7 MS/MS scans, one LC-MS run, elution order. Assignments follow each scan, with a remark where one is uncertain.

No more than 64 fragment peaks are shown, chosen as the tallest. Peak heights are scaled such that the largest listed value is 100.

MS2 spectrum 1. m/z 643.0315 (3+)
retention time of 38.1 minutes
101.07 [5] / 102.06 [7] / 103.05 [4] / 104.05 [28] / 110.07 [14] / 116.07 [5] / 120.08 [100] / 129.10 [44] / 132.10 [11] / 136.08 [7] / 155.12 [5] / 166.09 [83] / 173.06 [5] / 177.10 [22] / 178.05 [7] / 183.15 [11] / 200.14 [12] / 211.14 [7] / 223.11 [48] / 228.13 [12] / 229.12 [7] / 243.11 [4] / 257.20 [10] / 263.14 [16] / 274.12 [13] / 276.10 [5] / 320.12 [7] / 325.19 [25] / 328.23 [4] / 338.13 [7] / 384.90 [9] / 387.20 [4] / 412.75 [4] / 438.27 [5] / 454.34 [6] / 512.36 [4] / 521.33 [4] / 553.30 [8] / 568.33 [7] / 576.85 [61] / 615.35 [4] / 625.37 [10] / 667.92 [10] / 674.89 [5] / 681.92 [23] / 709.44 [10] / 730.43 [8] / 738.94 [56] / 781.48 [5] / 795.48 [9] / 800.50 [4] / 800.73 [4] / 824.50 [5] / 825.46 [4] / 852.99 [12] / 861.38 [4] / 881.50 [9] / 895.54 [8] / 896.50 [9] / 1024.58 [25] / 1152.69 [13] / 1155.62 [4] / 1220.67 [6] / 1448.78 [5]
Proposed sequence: KKAALEQRVQPLNIDGF [99%]
Matched peaks:
101.07 [5] Imm-Q / 102.06 [7] Imm-E / 103.05 [4] none / 104.05 [28] none / 110.07 [14] none / 116.07 [5] none / 120.08 [100] Imm-F / 129.10 [44] b2 2+ / 132.10 [11] none / 136.08 [7] none / 155.12 [5] none / 166.09 [83] y1 / 173.06 [5] int(DG) / 177.10 [22] none / 178.05 [7] none / 183.15 [11] int(PL-CO) / 200.14 [12] b4 2+ / 211.14 [7] int(PL) / 223.11 [48] y2 / 228.13 [12] int(VQ) / 229.12 [7] int(ID) / 243.11 [4] none / 257.20 [10] b2 / 263.14 [16] none / 274.12 [13] none / 276.10 [5] none / 320.12 [7] y3-H2O / 325.19 [25] int(VQP) / 328.23 [4] b3 / 338.13 [7] y3 / 384.90 [9] none / 387.20 [4] none / 412.75 [4] none / 438.27 [5] int(VQPL) / 454.34 [6] none / 512.36 [4] b5 / 521.33 [4] none / 553.30 [8] int(PLNID) / 568.33 [7] b10-NH3 2+ / 576.85 [61] b10 2+ / 615.35 [4] none / 625.37 [10] b11 2+ / 667.92 [10] none / 674.89 [5] none / 681.92 [23] b12 2+ / 709.44 [10] none / 730.43 [8] b13-NH3 2+ / 738.94 [56] b13 2+ / 781.48 [5] none / 795.48 [9] b14 2+ / 800.50 [4] none / 800.73 [4] none / 824.50 [5] none / 825.46 [4] none / 852.99 [12] b15 2+ / 861.38 [4] none / 881.50 [9] b16 2+ / 895.54 [8] none / 896.50 [9] none / 1024.58 [25] none / 1152.69 [13] b10 / 1155.62 [4] none / 1220.67 [6] none / 1448.78 [5] none

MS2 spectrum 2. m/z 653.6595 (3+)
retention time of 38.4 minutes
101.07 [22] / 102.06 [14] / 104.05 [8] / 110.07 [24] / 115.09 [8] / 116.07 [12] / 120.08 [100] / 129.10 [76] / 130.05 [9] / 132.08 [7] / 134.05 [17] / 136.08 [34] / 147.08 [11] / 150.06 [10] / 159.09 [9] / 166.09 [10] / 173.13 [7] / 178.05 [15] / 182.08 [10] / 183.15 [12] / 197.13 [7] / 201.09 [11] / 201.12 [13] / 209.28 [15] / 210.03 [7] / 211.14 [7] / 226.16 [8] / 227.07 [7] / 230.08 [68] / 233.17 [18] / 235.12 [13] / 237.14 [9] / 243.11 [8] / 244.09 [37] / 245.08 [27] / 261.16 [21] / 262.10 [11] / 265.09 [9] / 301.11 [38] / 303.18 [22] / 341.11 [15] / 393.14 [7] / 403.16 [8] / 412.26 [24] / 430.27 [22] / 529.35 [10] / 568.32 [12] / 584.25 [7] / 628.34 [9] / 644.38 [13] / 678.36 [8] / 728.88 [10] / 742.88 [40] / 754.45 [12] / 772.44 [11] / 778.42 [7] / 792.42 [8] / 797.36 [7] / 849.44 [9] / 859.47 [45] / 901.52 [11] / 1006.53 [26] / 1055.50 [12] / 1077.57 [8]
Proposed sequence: KSITPLGGFPHYGEVNQD [99%]
Matched peaks:
101.07 [22] Imm-Q / 102.06 [14] Imm-E / 104.05 [8] none / 110.07 [24] Imm-H / 115.09 [8] none / 116.07 [12] none / 120.08 [100] Imm-F / 129.10 [76] none / 130.05 [9] none / 132.08 [7] none / 134.05 [17] y1 / 136.08 [34] Imm-Y / 147.08 [11] none / 150.06 [10] none / 159.09 [9] none / 166.09 [10] none / 173.13 [7] none / 178.05 [15] none / 182.08 [10] none / 183.15 [12] none / 197.13 [7] none / 201.09 [11] none / 201.12 [13] none / 209.28 [15] none / 210.03 [7] none / 211.14 [7] none / 226.16 [8] none / 227.07 [7] none / 230.08 [68] none / 233.17 [18] none / 235.12 [13] none / 237.14 [9] none / 243.11 [8] none / 244.09 [37] y2-H2O / 245.08 [27] y2-NH3 / 261.16 [21] none / 262.10 [11] y2 / 265.09 [9] none / 301.11 [38] none / 303.18 [22] none / 341.11 [15] none / 393.14 [7] none / 403.16 [8] none / 412.26 [24] b4-H2O / 430.27 [22] b4 / 529.35 [10] none / 568.32 [12] b11 2+ / 584.25 [7] int(PHYGE) / 628.34 [9] none / 644.38 [13] none / 678.36 [8] b13 2+ / 728.88 [10] none / 742.88 [40] b14 2+ / 754.45 [12] b8 / 772.44 [11] none / 778.42 [7] none / 792.42 [8] b15 2+ / 797.36 [7] none / 849.44 [9] b16 2+ / 859.47 [45] none / 901.52 [11] b9 / 1006.53 [26] none / 1055.50 [12] none / 1077.57 [8] none

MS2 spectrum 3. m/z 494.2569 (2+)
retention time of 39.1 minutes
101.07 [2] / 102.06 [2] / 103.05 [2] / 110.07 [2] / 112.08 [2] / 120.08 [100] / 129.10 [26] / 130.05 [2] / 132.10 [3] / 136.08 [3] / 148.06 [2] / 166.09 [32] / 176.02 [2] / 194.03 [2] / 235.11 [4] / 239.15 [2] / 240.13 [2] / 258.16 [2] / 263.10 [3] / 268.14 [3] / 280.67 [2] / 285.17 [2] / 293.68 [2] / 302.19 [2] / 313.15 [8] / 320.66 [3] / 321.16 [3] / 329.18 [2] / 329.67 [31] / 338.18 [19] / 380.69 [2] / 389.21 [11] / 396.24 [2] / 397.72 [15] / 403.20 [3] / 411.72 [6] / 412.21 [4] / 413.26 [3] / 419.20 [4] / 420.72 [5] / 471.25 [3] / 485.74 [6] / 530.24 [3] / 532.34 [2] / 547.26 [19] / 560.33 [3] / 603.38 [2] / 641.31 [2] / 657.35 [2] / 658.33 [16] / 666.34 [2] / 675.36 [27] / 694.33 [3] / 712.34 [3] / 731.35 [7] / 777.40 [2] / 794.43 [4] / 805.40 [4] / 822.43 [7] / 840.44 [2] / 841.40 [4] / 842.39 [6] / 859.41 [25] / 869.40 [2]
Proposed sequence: KQRFDFF [99%]
Matched peaks:
101.07 [2] Imm-Q / 102.06 [2] none / 103.05 [2] none / 110.07 [2] none / 112.08 [2] none / 120.08 [100] Imm-F / 129.10 [26] none / 130.05 [2] none / 132.10 [3] none / 136.08 [3] none / 148.06 [2] none / 166.09 [32] y1 / 176.02 [2] none / 194.03 [2] none / 235.11 [4] int(FD-CO) / 239.15 [2] b2-H2O / 240.13 [2] b2-NH3 / 258.16 [2] none / 263.10 [3] int(FD) / 268.14 [3] none / 280.67 [2] b4 2+ / 285.17 [2] int(QR) / 293.68 [2] none / 302.19 [2] none / 313.15 [8] y2 / 320.66 [3] none / 321.16 [3] none / 329.18 [2] b5-H2O 2+ / 329.67 [31] b5-NH3 2+ / 338.18 [19] b5 2+ / 380.69 [2] none / 389.21 [11] none / 396.24 [2] b3-NH3 / 397.72 [15] none / 403.20 [3] b6-NH3 2+ / 411.72 [6] b6 2+ / 412.21 [4] none / 413.26 [3] b3 / 419.20 [4] int(RFD) / 420.72 [5] none / 471.25 [3] none / 485.74 [6] precursor-NH3 2+ / 530.24 [3] none / 532.34 [2] a4 / 547.26 [19] int(QRFD) / 560.33 [3] b4 / 603.38 [2] none / 641.31 [2] none / 657.35 [2] b5-H2O / 658.33 [16] b5-NH3 / 666.34 [2] none / 675.36 [27] b5 / 694.33 [3] none / 712.34 [3] none / 731.35 [7] y5 / 777.40 [2] none / 794.43 [4] a6 / 805.40 [4] b6-NH3 / 822.43 [7] b6 / 840.44 [2] none / 841.40 [4] y6-H2O / 842.39 [6] y6-NH3 / 859.41 [25] y6 / 869.40 [2] none

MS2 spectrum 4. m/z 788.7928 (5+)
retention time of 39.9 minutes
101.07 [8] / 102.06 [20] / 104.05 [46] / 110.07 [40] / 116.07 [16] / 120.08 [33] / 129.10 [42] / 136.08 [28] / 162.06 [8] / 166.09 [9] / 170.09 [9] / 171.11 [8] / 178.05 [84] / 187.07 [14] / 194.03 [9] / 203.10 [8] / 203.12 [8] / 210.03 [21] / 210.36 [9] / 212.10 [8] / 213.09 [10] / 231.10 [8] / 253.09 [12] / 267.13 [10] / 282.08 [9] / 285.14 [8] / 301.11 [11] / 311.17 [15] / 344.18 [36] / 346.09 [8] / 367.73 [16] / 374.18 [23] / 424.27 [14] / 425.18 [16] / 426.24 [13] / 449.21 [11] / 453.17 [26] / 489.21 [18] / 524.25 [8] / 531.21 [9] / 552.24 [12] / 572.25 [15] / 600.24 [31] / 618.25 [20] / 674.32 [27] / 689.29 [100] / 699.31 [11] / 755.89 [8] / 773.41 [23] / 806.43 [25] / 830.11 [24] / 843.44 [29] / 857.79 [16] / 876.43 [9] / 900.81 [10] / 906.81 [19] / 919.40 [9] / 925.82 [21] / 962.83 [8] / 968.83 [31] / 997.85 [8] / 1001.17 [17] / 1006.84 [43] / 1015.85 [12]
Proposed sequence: KRHQALITELDNHEPRIHEVATEGENMVAEDHFA picked at isotope +3 [90%]
Matched peaks:
101.07 [8] Imm-Q / 102.06 [20] Imm-E / 104.05 [46] Imm-M / 110.07 [40] Imm-H / 116.07 [16] none / 120.08 [33] Imm-F / 129.10 [42] none / 136.08 [28] none / 162.06 [8] none / 166.09 [9] none / 170.09 [9] none / 171.11 [8] int(VA) / 178.05 [84] none / 187.07 [14] int(EG) / 194.03 [9] none / 203.10 [8] int(TE-CO) / 203.12 [8] b3-NH3 2+ / 210.03 [21] none / 210.36 [9] none / 212.10 [8] none / 213.09 [10] int(TE-H2O) / 231.10 [8] int(TE) / 253.09 [12] int(DH) / 267.13 [10] none / 282.08 [9] none / 285.14 [8] int(HF) / 301.11 [11] int(GEN) / 311.17 [15] none / 344.18 [36] int(ITE) / 346.09 [8] none / 367.73 [16] b6 2+ / 374.18 [23] y3 / 424.27 [14] b7 2+ / 425.18 [16] none / 426.24 [13] none / 449.21 [11] none / 453.17 [26] int(AEDH) / 489.21 [18] y4 / 524.25 [8] none / 531.21 [9] none / 552.24 [12] none / 572.25 [15] none / 600.24 [31] y5-H2O / 618.25 [20] y5 / 674.32 [27] none / 689.29 [100] y6 / 699.31 [11] none / 755.89 [8] none / 773.41 [23] b19 3+ / 806.43 [25] b20 3+ / 830.11 [24] b21 3+ / 843.44 [29] b14 2+ / 857.79 [16] none / 876.43 [9] none / 900.81 [10] none / 906.81 [19] b23 3+ / 919.40 [9] y8 / 925.82 [21] b24 3+ / 962.83 [8] none / 968.83 [31] b25 3+ / 997.85 [8] none / 1001.17 [17] none / 1006.84 [43] b26 3+ / 1015.85 [12] none

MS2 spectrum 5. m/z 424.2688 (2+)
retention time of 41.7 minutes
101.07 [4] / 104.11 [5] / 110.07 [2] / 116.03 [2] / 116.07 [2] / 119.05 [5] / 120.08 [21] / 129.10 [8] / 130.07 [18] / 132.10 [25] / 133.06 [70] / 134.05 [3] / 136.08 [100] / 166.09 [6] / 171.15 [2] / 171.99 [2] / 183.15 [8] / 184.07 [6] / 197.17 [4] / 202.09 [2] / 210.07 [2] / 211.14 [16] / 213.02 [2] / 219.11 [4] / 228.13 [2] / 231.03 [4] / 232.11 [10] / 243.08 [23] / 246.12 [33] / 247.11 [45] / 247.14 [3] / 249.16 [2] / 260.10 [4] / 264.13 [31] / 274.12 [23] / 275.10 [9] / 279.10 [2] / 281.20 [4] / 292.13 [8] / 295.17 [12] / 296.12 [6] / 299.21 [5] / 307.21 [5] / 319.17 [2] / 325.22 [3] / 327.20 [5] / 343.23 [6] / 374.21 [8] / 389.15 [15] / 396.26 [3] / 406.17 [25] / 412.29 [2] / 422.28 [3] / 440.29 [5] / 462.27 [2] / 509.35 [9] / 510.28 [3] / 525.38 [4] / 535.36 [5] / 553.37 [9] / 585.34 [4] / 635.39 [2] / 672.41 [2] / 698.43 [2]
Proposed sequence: KTIPLYL [70%]; or another sequence or form [30%]
Matched peaks:
101.07 [4] none / 104.11 [5] none / 110.07 [2] none / 116.03 [2] none / 116.07 [2] none / 119.05 [5] none / 120.08 [21] none / 129.10 [8] none / 130.07 [18] none / 132.10 [25] y1 / 133.06 [70] none / 134.05 [3] none / 136.08 [100] Imm-Y / 166.09 [6] none / 171.15 [2] none / 171.99 [2] none / 183.15 [8] none / 184.07 [6] none / 197.17 [4] none / 202.09 [2] none / 210.07 [2] none / 211.14 [16] none / 213.02 [2] none / 219.11 [4] none / 228.13 [2] none / 231.03 [4] none / 232.11 [10] none / 243.08 [23] none / 246.12 [33] none / 247.11 [45] none / 247.14 [3] none / 249.16 [2] none / 260.10 [4] none / 264.13 [31] none / 274.12 [23] none / 275.10 [9] none / 279.10 [2] none / 281.20 [4] none / 292.13 [8] none / 295.17 [12] y2 / 296.12 [6] none / 299.21 [5] none / 307.21 [5] none / 319.17 [2] none / 325.22 [3] b3-H2O / 327.20 [5] none / 343.23 [6] b3 / 374.21 [8] int(PLY) / 389.15 [15] none / 396.26 [3] none / 406.17 [25] none / 412.29 [2] a4 / 422.28 [3] b4-H2O / 440.29 [5] b4 / 462.27 [2] none / 509.35 [9] none / 510.28 [3] none / 525.38 [4] a5 / 535.36 [5] b5-H2O / 553.37 [9] b5 / 585.34 [4] none / 635.39 [2] none / 672.41 [2] none / 698.43 [2] b6-H2O

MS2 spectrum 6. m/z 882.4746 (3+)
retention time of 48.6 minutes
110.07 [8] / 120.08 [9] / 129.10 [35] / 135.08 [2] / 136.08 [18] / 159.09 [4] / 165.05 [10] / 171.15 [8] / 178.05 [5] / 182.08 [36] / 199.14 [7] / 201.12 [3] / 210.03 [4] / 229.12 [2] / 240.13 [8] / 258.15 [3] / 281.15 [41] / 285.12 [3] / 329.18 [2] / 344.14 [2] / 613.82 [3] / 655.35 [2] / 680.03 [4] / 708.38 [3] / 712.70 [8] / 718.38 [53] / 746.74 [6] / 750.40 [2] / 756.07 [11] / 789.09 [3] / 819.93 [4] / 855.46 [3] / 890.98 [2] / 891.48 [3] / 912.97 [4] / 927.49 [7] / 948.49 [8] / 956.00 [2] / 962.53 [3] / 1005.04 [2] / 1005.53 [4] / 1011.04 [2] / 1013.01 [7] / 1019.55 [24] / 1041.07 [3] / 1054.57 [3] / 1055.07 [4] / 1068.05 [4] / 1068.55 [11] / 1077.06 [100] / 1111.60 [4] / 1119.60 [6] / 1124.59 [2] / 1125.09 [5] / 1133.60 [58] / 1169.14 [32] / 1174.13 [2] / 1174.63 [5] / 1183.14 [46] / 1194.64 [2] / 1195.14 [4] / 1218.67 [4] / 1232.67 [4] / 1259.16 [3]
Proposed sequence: KEAWLAIDRQGRGQVTIDDLVVY [90%]
Matched peaks:
110.07 [8] none / 120.08 [9] none / 129.10 [35] none / 135.08 [2] none / 136.08 [18] Imm-Y / 159.09 [4] Imm-W / 165.05 [10] none / 171.15 [8] int(VV-CO) / 178.05 [5] none / 182.08 [36] y1 / 199.14 [7] int(VV) / 201.12 [3] int(VT) / 210.03 [4] none / 229.12 [2] int(ID) / 240.13 [8] b2-H2O / 258.15 [3] b2 / 281.15 [41] y2 / 285.12 [3] none / 329.18 [2] b3 / 344.14 [2] int(IDD) / 613.82 [3] none / 655.35 [2] none / 680.03 [4] none / 708.38 [3] none / 712.70 [8] none / 718.38 [53] none / 746.74 [6] none / 750.40 [2] none / 756.07 [11] none / 789.09 [3] none / 819.93 [4] none / 855.46 [3] none / 890.98 [2] none / 891.48 [3] none / 912.97 [4] none / 927.49 [7] b8 / 948.49 [8] none / 956.00 [2] none / 962.53 [3] none / 1005.04 [2] none / 1005.53 [4] none / 1011.04 [2] b18-NH3 2+ / 1013.01 [7] none / 1019.55 [24] b18 2+ / 1041.07 [3] none / 1054.57 [3] none / 1055.07 [4] none / 1068.05 [4] b19-H2O 2+ / 1068.55 [11] b19-NH3 2+ / 1077.06 [100] b19 2+ / 1111.60 [4] none / 1119.60 [6] none / 1124.59 [2] b20-H2O 2+ / 1125.09 [5] b20-NH3 2+ / 1133.60 [58] b20 2+ / 1169.14 [32] none / 1174.13 [2] b21-H2O 2+ / 1174.63 [5] b21-NH3 2+ / 1183.14 [46] b21 2+ / 1194.64 [2] y21 2+ / 1195.14 [4] y21 2+ 13C / 1218.67 [4] none / 1232.67 [4] b22 2+ / 1259.16 [3] y22 2+

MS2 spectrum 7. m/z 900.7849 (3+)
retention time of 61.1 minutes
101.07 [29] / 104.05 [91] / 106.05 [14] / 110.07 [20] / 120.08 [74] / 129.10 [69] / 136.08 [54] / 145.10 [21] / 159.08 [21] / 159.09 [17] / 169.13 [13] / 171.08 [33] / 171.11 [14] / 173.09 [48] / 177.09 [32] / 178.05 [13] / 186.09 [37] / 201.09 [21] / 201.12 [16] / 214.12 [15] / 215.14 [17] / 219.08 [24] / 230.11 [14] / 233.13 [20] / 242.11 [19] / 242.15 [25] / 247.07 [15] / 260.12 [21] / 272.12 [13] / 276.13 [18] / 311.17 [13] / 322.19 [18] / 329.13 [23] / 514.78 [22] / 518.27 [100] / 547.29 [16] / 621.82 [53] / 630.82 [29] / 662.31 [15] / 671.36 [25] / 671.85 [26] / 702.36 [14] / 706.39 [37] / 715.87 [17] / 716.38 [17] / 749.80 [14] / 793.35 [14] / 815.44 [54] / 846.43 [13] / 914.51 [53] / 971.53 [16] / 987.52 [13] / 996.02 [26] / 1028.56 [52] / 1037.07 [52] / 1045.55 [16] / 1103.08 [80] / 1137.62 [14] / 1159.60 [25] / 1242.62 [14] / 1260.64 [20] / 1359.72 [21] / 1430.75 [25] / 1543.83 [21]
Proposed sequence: FRVDPSIVGGMTVAIGDKFVDMSTAS [99%]
Matched peaks:
101.07 [29] none / 104.05 [91] Imm-M / 106.05 [14] y1 / 110.07 [20] none / 120.08 [74] Imm-F / 129.10 [69] none / 136.08 [54] none / 145.10 [21] int(TA-CO) / 159.08 [21] y2-H2O / 159.09 [17] none / 169.13 [13] none / 171.08 [33] none / 171.11 [14] int(VA) / 173.09 [48] int(TA) / 177.09 [32] y2 / 178.05 [13] none / 186.09 [37] none / 201.09 [21] none / 201.12 [16] int(SI) / 214.12 [15] int(VGG) / 215.14 [17] none / 219.08 [24] int(MS) / 230.11 [14] none / 233.13 [20] none / 242.11 [19] none / 242.15 [25] int(AIG) / 247.07 [15] int(DM) / 260.12 [21] y3-H2O / 272.12 [13] none / 276.13 [18] none / 311.17 [13] none / 322.19 [18] none / 329.13 [23] none / 514.78 [22] b10 2+ / 518.27 [100] b4 / 547.29 [16] none / 621.82 [53] b12-H2O 2+ / 630.82 [29] b12 2+ / 662.31 [15] y13-H2O 2+ / 671.36 [25] b13-H2O 2+ / 671.85 [26] b13-NH3 2+ / 702.36 [14] b6 / 706.39 [37] none / 715.87 [17] b14 2+ / 716.38 [17] b14 2+ 13C / 749.80 [14] none / 793.35 [14] none / 815.44 [54] b7 / 846.43 [13] none / 914.51 [53] b8 / 971.53 [16] b9 / 987.52 [13] b19-NH3 2+ / 996.02 [26] b19 2+ / 1028.56 [52] b10 / 1037.07 [52] none / 1045.55 [16] b20 2+ / 1103.08 [80] b21 2+ / 1137.62 [14] none / 1159.60 [25] b11 / 1242.62 [14] b12-H2O / 1260.64 [20] b12 / 1359.72 [21] b13 / 1430.75 [25] b14 / 1543.83 [21] b15

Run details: Derived from Macrostomum lignano. Recorded for this sample: strain: DV1; material: tail tissue; extract: deglycosylated. Digestion protease: Lys-N. Spectra were acquired by HCD fragmentation; the instrument was Q Exactive.